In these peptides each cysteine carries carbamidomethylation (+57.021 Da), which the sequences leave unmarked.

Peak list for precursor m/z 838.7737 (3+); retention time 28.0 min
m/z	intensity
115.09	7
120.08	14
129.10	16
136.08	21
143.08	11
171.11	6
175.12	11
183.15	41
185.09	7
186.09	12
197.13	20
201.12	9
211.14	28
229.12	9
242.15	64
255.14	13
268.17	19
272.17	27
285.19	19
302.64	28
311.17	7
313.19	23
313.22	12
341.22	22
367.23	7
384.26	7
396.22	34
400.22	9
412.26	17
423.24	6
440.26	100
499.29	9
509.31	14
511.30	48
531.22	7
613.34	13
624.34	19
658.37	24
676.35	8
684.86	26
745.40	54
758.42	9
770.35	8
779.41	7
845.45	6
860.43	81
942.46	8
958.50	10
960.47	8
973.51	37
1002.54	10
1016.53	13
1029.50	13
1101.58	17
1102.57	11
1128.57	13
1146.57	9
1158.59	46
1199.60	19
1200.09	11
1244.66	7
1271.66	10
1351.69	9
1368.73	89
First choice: AAVVASGGPSYSVPLGQLDSFAPAPR [0.99]
Molecular formula: C113H176N30O35
Precursor mass error: +3.1 ppm
Bond coverage: 19 of 25
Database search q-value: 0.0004
Species: Brachypodium distachyon
Observed mass: 2513.299 Da
Annotated peaks: 175.12 [y1] | 272.17 [y2] | 440.26 [y4] | 511.30 [y5] | 658.37 [y6] | 745.40 [y7] | 860.43 [y8] | 973.51 [y9] | 1101.58 [y10] | 1158.59 [y11] | 1271.66 [y12] | 1368.73 [y13] | 684.86 [y13²⁺] | 143.08 [b2] | 242.15 [b3] | 341.22 [b4] | 412.26 [b5] | 499.29 [b6] | 613.34 [b8] | 960.47 [b11] | 1146.57 [b13] | 255.14 [y2-NH3] | 423.24 [y4-NH3] | 1351.69 [y13-NH3] | 676.35 [y13-NH3²⁺] | 779.41 [b10-H2O] | 942.46 [b11-H2O] | 1029.50 [b12-H2O] | 1128.57 [b13-H2O] | 115.09 [a2] | 313.22 [a4] | 384.26 [a5] | 171.11 [int AV] | 183.15 [int PL-CO] | 185.09 [int PS] | 186.09 [int GQ] | 197.13 [int VP] | 201.12 [int LD-CO] | 211.14 [int PL] | 229.12 [int LD] | 268.17 [int PLG] | 367.23 [int VPLG] | 396.22 [int PLGQ] | 509.31 [int PLGQL] | 624.34 [int PLGQLD] | 120.08 [immonium F] | 136.08 [immonium Y]

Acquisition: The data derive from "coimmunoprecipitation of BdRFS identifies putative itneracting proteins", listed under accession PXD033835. The sample analysed here came from Brachypodium distachyon. Conditions of this sample: material: leaf; health: healthy; extract: co-immunoprecipitation eluate, in-gel trypsin digest. enzyme=trypsin. Spectra were recorded on Q Exactive HF using HCD fragmentation.